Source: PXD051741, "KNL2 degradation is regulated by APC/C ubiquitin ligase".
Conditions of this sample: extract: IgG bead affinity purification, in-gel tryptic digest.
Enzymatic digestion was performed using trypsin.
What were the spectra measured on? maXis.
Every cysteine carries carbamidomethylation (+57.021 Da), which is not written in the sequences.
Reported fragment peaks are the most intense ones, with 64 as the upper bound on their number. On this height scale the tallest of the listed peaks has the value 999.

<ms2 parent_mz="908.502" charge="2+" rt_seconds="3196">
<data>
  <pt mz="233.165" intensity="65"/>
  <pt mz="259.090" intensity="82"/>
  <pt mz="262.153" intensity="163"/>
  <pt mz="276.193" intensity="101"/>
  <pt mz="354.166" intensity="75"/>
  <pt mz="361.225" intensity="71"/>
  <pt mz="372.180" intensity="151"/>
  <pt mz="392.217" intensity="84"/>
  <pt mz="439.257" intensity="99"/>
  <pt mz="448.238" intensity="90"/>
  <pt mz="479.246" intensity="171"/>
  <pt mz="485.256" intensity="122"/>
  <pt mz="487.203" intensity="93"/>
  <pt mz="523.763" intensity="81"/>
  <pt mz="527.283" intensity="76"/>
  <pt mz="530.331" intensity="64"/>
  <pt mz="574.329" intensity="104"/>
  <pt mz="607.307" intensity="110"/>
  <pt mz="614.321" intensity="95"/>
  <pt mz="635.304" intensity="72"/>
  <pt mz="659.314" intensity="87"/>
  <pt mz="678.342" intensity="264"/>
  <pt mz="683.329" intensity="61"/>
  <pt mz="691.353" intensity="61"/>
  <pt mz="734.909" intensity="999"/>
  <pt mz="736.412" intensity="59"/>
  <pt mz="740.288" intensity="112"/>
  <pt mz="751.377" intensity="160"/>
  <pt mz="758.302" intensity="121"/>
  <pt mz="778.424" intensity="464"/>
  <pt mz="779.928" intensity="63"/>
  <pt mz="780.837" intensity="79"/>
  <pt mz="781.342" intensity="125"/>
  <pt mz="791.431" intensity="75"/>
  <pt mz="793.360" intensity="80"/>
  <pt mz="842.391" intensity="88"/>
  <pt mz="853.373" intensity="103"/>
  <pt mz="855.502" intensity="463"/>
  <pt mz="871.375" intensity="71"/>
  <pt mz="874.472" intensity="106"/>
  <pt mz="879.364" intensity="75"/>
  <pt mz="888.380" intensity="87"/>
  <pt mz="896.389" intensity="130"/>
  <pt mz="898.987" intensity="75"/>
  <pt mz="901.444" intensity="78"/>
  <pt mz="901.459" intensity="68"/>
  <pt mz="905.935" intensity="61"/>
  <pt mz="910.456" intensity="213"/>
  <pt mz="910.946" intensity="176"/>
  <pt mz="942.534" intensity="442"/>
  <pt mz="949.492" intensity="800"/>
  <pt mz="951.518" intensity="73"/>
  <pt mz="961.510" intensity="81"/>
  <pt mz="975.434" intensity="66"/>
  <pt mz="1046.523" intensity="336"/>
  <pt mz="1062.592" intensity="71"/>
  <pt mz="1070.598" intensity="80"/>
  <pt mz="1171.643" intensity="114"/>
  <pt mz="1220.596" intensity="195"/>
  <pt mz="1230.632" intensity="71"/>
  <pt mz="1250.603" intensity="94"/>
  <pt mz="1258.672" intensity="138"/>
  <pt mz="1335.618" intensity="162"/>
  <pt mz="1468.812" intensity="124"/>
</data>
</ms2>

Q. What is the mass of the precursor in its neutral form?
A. The calculation (m/z − 1.00728) × 2 returns 1814.989 Da.

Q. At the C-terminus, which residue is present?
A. It is arginine (R).

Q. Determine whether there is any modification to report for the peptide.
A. Modifications to report: none.

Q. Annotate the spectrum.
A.
262.153: y2 +SR
361.225: y3 +V
574.329: y5 +NV
855.502: y8 +PAL
942.534: y9 +S
1070.598: y10 +Q
1171.643: y11 +T
1258.672: y12 +S
1468.812: y14 +PL
734.909: y14++
778.424: y15++ +S
874.472: b8
961.510: b9 +S
527.283: y10-NH3++
233.165: a2

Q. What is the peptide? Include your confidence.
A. FLSPLSTQSPALNVVSR
Probability: 99%
Next best: nothing close

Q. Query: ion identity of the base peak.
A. m/z 734.909 represents y14++, namely the last 14 residues (PLSTQSPALNVVSR), charge 2+.